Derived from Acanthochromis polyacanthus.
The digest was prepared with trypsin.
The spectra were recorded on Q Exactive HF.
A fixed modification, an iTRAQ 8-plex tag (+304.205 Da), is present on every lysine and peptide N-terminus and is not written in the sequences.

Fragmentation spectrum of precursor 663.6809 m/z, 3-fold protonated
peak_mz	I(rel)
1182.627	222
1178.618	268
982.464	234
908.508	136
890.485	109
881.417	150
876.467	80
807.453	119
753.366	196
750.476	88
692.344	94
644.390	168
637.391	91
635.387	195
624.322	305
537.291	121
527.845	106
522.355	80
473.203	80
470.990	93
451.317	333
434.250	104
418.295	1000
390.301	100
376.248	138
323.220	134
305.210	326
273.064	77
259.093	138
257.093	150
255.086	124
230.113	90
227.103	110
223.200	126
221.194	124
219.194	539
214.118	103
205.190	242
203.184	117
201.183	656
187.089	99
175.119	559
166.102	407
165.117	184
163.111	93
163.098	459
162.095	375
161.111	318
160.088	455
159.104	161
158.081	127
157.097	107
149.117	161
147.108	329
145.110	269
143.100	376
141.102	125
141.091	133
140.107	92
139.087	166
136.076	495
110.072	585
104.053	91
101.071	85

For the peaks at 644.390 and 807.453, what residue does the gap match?
The interval measures 163.063 and matches tyrosine (Y), residue mass 163.063.

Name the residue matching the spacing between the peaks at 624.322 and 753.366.
The spacing of 129.044 matches glutamate (E), whose residue mass is 129.043.

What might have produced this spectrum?
LPEYTVTQESGPAHR (prob. 0.99)

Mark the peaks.
175.119: y1
537.291: y5
624.322: y6
753.366: y7
881.417: y8
982.464: y9
418.295: b1
644.390: b3
807.453: b4
908.508: b5
890.485: b5-H2O
390.301: a1
101.071: immonium Q
110.072: immonium H
136.076: immonium Y
305.210: whole tag

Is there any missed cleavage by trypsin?
Count: 0.

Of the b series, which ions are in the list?
b1, b3, b4 and b5.

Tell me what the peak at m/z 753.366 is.
The peak at m/z 753.366 is assigned to y7, which represents the last 7 residues (ESGPAHR), charge 1+.

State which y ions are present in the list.
y1, y5, y6, y7, y8 and y9.